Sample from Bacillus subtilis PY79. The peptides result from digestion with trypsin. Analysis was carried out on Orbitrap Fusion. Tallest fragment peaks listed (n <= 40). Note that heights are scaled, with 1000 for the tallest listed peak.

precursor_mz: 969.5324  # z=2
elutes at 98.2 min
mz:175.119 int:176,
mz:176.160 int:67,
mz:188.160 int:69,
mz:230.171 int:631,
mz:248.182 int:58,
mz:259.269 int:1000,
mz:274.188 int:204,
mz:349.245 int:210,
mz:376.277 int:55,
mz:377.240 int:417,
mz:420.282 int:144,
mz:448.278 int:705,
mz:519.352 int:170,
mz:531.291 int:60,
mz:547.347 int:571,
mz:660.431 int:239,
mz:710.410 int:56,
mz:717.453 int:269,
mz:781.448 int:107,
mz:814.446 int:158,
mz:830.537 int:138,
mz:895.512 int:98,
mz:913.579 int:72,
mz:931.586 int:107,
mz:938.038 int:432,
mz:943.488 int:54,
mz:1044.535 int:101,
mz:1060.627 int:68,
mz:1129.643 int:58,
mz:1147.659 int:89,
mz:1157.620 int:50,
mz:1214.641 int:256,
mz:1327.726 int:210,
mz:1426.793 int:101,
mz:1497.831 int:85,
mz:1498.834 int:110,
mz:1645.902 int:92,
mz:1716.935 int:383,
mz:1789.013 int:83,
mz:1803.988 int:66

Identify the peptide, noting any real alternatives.
(tmt)-FAVLGLTESLM(ox)QEVR
Posterior probability: 0.99

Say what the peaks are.
175.12: y1 +R
274.19: y2 +V
531.29: y4 +QE
377.24: b1 +(tmt)-F
448.28: b2 +A
547.35: b3 +V
660.43: b4 +L
717.45: b5 +G
830.54: b6 +L
931.59: b7 +T
1060.63: b8 +E
1147.66: b9 +S
814.45: y7-64
943.49: y8-64
1044.54: y9-64
1157.62: y10-64
1214.64: y11-64
1327.73: y12-64
1426.79: y13-64
1497.83: y14-64
913.58: b7-18
1129.64: b9-18
349.25: a1
420.28: a2
519.35: a3
230.17: cleaved tag
1498.83: y14-64 isotope

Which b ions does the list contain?
b1, b2, b3, b4, b5, b6, b7, b8 and b9.